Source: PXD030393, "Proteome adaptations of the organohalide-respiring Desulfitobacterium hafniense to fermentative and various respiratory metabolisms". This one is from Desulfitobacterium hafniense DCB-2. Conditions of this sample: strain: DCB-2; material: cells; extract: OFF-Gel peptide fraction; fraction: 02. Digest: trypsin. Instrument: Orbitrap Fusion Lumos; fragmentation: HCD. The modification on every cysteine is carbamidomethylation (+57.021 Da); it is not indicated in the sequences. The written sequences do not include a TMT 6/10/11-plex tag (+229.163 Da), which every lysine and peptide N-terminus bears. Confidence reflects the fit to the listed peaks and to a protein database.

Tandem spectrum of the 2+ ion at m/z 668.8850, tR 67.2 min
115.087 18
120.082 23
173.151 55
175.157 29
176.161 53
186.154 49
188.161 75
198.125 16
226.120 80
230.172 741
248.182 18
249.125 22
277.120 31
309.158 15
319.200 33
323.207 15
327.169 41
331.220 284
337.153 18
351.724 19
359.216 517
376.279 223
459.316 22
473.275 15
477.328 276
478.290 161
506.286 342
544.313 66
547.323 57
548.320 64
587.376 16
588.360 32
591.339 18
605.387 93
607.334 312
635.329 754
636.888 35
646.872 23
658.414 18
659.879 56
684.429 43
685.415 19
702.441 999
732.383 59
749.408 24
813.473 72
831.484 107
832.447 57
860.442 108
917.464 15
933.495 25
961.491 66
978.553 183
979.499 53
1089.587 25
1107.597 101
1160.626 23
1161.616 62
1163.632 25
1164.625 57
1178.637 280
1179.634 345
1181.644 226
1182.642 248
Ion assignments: 376.28: y1; 477.33: y2; 605.39: y3; 702.44: y4; 351.72: y4++; 831.48: y5; 978.55: y6; 359.22: b1; 506.29: b2; 635.33: b3; 732.38: b4; 860.44: b5; 961.49: b6; 459.32: y2-H2O; 587.38: y3-H2O; 588.36: y3-NH3; 684.43: y4-H2O; 685.42: y4-NH3; 813.47: y5-H2O; 331.22: a1; 478.29: a2; 607.33: a3; 832.45: a5; 933.50: a6; 659.88: p-H2O++; 198.13: internal-PQ-CO; 226.12: internal-PQ; 249.13: internal-FE-CO; 277.12: internal-FE; 309.16: internal-PQT-H2O; 327.17: internal-PQT; 120.08: Imm-F; 230.17: cleaved tag
ID: EFEPQTK
P(correct): 0.99
Runners-up: none
Mods: only the fixed ones | Calculated mass: 1335.7440 Da | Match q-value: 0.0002 | Order not shown by the fragments: none